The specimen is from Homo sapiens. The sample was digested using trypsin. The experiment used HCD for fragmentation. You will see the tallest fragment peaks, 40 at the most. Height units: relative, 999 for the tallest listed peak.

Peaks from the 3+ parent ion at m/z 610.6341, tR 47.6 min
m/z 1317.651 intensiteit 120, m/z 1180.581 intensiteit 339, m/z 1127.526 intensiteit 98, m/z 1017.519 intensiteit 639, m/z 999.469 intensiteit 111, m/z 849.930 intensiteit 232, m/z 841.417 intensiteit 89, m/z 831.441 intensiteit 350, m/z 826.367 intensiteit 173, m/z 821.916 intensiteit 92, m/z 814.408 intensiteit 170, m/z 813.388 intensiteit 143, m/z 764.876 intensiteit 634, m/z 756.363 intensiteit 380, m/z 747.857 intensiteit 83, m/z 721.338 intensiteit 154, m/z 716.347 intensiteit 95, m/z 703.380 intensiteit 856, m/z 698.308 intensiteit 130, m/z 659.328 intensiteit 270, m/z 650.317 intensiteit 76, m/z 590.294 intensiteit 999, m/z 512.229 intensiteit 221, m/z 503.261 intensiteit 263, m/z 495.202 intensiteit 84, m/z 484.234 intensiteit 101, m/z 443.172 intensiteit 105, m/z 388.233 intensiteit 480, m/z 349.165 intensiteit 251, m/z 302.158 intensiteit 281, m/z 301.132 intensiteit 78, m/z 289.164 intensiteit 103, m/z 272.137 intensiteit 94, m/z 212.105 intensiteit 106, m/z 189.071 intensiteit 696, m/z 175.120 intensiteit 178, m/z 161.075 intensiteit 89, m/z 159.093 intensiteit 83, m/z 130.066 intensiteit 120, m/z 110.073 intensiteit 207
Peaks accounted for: y1 (175.12), y2 (289.16), y3 (388.23), y4 (503.26), y5 (590.29), y6 (703.38), y7 (831.44), y8 (1017.52), y9 (1180.58), y10 (1317.65), y10²⁺ (659.33), y11²⁺ (716.35), y12²⁺ (764.88), y14²⁺ (849.93), b2 (189.07), b3 (302.16), b6 (650.32), b7 (813.39), b8 (999.47), b9 (1127.53), y2-NH3 (272.14), y7-NH3 (814.41), y12-NH3²⁺ (756.36), y14-NH3²⁺ (841.42), a2 (161.08), internal PN (212.11), internal HY (301.13), internal PNH (349.17), internal PNHY (512.23), internal PNHYW (698.31), internal PNHYWQ (826.37), imm. H (110.07), imm. W (159.09)
Candidates, best first:
- MGLPNHYWQLSDVNR | 0.99
Modifications: none; Elemental formula: C81H120N24O23S; Calculated monoisotopic mass: 1828.8679 Da; Intensity explained: 92%; Organism: Homo sapiens; Measured neutral mass: 1828.880 Da